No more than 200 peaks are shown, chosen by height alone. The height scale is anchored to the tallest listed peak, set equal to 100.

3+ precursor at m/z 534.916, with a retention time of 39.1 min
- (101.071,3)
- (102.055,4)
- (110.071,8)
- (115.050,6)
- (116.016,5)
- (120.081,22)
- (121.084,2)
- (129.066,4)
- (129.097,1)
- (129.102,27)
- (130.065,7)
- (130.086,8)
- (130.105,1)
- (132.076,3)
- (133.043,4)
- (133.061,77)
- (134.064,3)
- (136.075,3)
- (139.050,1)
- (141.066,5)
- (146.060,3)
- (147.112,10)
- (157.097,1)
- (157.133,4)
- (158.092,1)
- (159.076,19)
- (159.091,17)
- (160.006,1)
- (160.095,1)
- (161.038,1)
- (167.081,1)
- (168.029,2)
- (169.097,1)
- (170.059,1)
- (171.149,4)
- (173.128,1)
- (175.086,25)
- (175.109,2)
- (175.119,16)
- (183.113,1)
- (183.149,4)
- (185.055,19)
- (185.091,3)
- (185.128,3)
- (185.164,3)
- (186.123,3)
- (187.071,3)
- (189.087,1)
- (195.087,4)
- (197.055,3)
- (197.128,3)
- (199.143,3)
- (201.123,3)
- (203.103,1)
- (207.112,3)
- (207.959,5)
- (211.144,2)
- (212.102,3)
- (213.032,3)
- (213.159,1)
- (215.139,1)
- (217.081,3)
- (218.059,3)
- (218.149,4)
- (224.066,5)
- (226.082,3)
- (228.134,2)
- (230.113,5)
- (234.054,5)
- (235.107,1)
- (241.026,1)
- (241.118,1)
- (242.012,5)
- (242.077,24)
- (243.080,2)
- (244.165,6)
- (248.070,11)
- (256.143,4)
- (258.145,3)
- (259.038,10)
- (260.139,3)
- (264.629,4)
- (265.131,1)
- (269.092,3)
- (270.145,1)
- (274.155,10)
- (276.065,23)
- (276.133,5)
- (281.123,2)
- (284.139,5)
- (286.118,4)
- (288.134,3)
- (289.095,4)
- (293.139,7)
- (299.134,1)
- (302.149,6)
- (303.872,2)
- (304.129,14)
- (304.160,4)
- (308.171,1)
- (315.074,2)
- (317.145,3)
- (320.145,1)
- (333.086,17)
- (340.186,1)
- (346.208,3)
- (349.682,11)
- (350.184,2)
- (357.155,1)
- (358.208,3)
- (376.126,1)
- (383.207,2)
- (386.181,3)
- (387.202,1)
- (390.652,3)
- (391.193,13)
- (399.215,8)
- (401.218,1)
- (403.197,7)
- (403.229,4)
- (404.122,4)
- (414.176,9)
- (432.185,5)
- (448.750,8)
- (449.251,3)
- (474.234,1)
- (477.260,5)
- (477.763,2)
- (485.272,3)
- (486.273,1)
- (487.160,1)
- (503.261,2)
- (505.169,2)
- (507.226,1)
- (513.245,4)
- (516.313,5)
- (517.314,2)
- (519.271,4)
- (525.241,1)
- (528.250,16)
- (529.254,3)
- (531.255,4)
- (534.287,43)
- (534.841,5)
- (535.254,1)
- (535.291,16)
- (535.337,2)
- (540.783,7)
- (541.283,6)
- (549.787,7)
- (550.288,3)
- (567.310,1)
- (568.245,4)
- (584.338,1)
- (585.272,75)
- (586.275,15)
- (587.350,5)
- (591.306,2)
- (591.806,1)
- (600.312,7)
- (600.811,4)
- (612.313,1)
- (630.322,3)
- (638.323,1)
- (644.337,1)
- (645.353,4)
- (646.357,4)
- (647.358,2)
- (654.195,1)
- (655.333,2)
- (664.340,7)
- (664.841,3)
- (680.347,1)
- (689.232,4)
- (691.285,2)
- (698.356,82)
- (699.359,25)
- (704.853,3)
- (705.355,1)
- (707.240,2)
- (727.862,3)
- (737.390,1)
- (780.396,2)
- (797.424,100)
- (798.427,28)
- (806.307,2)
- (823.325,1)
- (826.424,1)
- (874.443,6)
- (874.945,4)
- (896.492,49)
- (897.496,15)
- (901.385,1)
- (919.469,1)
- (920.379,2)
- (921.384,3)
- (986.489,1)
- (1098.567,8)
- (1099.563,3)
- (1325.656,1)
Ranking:
1) DC[Carbamidomethyl]GATW[Oxidation]VVLGHSER - 0.90
Mods: carbamidomethylation on C2 and oxidation on W6; Theoretical neutral mass: 1601.7256 Da; Intensity explained: 56%; Backbone bonds with an ion: 12 of 13; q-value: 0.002; Source protein: Triosephosphate isomerase (TPI1, P60174); Measured neutral mass: 1601.726 Da
What each peak is:
- 797.424: y7
- 698.356: y6
- 585.272: y5
- 896.492: y8
- 798.427: y7 isotope
- 699.359: y6 isotope
- 276.065: b2
- 333.086: b3
- 159.091: imm. W
- 175.119: y1
- 528.250: y4
- 586.275: y5 isotope
- 897.496: y8 isotope
- 304.129: int(TW[Oxidation])
- 391.193: y3
- 349.682: y6^2+
- 248.070: a2
- 274.155: int(W[Oxidation]V-28)
- 110.071: imm. H
- 399.215: y7^2+
- 1098.567: y9
- 448.750: y8^2+
- 664.340: y12^2+
- 540.783: y9-18^2+
- 600.312: y10^2+
- 403.197: int(TW[Oxidation]V)
- 549.787: y9^2+
- 293.139: y5^2+
- 541.283: y9-18^2+ isotope
- 302.149: int(W[Oxidation]V)
- 230.113: int(GAT)
- 432.185: int(GATW[Oxidation])
- 276.133: int(TW[Oxidation]-28)
- 286.118: int(TW[Oxidation]-18)
- 304.160: y2
- 404.122: b4
- 689.232: b6-18
- 129.066: int(GA)
- 264.629: y4^2+
- 600.811: y10^2+ isotope
- 171.149: int(VV-28)
- 102.055: imm. E
- 195.087: int(GH)
- 289.095: int(C[Carbamidomethyl]GA)
- 133.043: imm. C(cam)
- 568.245: y5-17
- 1099.563: y9 isotope
- 101.071: int(GA-28)
- 217.081: int(SE)
- 529.254: y4 isotope
- 449.251: y8^2+ isotope
- 218.059: int(C[Carbamidomethyl]G)
- 212.102: int(GAT-18)
- 664.841: y12^2+ isotope
- 199.143: int(VV)
- 550.288: y9^2+ isotope
- 185.164: int(VL-28)
- 707.240: b6
- 350.184: y6^2+ isotope
- 505.169: b5
- 315.074: b3-18
- 806.307: b7
- 655.333: y12-18^2+
- 591.306: y10-18^2+
- 780.396: y7-17
- 265.131: y4^2+ isotope
- 213.159: int(VL)
- 474.234: int(ATW[Oxidation]V)
- 160.095: imm. W isotope
- 680.347: y6-18
- 487.160: b5-18
- 591.806: y10-18^2+ isotope
- 376.126: a4
- 308.171: int(LGH)
- 158.092: y1-17
- 401.218: int(W[Oxidation]VV)
- 189.087: int(SE-28)

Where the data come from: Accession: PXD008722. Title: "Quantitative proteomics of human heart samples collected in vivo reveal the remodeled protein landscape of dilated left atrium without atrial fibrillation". The material is from Homo sapiens. Sample conditions: material: right atrium biopsy; clinical group: mitral valve regurgitation; fraction: 1. The protease here was trypsin. Spectra from Q Exactive, fragmentation method HCD.